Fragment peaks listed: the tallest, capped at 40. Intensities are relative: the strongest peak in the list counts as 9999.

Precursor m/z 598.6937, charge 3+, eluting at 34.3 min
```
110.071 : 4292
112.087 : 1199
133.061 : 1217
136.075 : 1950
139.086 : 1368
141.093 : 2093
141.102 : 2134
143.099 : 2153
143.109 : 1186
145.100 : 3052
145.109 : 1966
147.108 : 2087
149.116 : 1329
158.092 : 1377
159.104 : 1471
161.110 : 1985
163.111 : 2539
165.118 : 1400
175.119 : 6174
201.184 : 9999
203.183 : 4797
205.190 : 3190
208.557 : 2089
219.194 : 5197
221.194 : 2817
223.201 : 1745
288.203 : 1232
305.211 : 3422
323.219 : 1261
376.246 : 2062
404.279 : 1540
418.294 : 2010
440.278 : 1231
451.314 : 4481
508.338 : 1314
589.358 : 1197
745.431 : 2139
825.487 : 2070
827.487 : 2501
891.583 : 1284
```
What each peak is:
| m/z | ion |
|---|---|
| 451.314 | y1 +K[iTRAQ8plex] |
| 589.358 | b3 +[iTRAQ8plex]-GNI |
| 112.087 | Imm-R-NH3 |
| 305.211 | intact tag |
Plausible peptides:
- [iTRAQ8plex]-GNINIEELRK[iTRAQ8plex]: 60%
- [iTRAQ8plex]-LTSPPLTVRHAAAR: 10%
- something unlisted: 30%
The fragments do not clearly separate these candidates.
Measured neutral mass: 1793.059 Da

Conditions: Species: Triticum aestivum. The sample: strain: near-isogenic line pair qDSI.4B.1-8; material: flag leaf; time: 7 days after anthesis; fraction: 8. The digest was prepared with trypsin. What were the spectra measured on? Q Exactive HF.